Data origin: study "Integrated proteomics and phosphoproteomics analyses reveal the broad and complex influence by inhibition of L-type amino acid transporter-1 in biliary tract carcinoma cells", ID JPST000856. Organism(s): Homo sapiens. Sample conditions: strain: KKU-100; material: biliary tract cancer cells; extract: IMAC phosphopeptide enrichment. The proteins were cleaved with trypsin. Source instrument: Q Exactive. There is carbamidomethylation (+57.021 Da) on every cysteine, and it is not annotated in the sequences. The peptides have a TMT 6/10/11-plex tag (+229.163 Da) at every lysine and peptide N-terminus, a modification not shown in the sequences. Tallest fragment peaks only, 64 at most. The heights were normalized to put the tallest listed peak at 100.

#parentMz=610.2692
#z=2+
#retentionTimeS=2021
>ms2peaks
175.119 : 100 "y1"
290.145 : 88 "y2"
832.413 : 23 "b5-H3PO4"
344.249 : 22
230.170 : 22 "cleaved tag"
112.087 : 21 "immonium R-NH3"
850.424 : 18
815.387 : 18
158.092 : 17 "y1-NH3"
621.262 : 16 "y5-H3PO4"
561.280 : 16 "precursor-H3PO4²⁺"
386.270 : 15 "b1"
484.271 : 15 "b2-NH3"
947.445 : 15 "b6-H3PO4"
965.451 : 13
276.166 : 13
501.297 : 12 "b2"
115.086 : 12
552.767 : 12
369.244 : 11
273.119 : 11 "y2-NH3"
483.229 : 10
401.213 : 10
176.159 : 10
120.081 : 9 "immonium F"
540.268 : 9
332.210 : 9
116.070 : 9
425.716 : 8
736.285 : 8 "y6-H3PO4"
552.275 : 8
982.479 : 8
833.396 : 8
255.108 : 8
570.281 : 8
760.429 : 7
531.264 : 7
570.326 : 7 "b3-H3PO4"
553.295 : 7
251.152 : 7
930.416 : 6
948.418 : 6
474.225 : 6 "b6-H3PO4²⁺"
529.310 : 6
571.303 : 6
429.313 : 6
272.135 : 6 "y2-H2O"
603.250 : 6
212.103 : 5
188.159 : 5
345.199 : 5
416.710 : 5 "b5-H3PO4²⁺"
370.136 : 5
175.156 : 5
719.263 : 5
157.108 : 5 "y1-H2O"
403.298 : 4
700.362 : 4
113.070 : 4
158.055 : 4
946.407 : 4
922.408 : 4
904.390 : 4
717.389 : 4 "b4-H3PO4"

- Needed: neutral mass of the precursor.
  1218.524 Da, where the mass equals 2 times (m/z − 1.00728).

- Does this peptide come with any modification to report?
  Yes, list phosphorylation on S3.

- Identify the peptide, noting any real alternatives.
  RDS[+79.9663]FDDR [very strong]

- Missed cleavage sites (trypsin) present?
  The chain stayed uncut after R1, which makes 1.